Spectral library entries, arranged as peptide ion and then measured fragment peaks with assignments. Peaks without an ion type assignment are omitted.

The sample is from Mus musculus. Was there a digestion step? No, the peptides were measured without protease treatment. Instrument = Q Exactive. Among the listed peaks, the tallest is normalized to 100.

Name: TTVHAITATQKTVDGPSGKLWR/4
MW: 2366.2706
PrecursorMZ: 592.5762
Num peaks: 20
110.071 14 H immonium
185.092 4 b2-H2O
203.102 3 b2
439.230 3 b4
474.281 4 y3
510.267 3 b5
517.284 4 y19++++
746.426 4 y6
843.474 4 y7
900.503 25 y8
1015.523 8 y9
1215.647 13 y11
1343.744 11 y12
1643.876 3 y15
1744.902 17 y16
1929.043 11 y18
2048.079 5 y19-H2O
2066.105 32 y19
2165.186 12 y20
2367.273 100 precursor
Match probability: 0.99

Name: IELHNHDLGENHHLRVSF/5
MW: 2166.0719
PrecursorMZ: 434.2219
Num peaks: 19
110.072 52 H immonium
120.081 100 F immonium
166.086 36 y1
215.139 18 a2
243.133 7 b2
505.265 7 y8++
508.285 11 y4
621.374 21 y5
758.430 46 y6
859.396 13 b7
895.496 9 y7
1178.573 8 y10-NH3
1195.595 36 y10
1291.672 20 y11-NH3
1308.684 18 y11
1423.706 13 y12
1794.864 13 y15-NH3
1811.865 28 y15
2035.982 86 y17-H2O
Match probability: 0.99

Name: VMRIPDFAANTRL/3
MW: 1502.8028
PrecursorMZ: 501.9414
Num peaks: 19
120.081 100 F immonium
132.102 14 y1
203.120 10 a2
213.086 5 int(PD)
356.692 4 b6++
387.216 7 b3
389.250 6 y3
482.272 4 int(RIPD)
486.266 6 y4-NH3
500.299 5 b4
557.301 4 y5-NH3
574.329 57 y5
645.368 32 y6
712.378 65 b6
792.424 6 y7
859.444 26 b7
930.487 15 b8
1273.689 10 y11
1404.736 22 y12
Match probability: 0.99

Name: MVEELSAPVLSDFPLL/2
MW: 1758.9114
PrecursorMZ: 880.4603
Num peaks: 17
120.081 73 F immonium
203.121 12 a2
231.115 16 b2
245.185 9 y2
310.212 6 int(PVL)
342.238 100 y3
358.159 7 int(VEE)
360.158 7 b3
447.186 6 int(SDFP)
489.201 19 b4
489.303 10 y4
512.269 20 int(PVLSD)
602.285 15 b5
659.337 25 int(PVLSDF)
760.352 10 b7
956.482 9 b9
1000.564 25 y9
Match probability: 0.99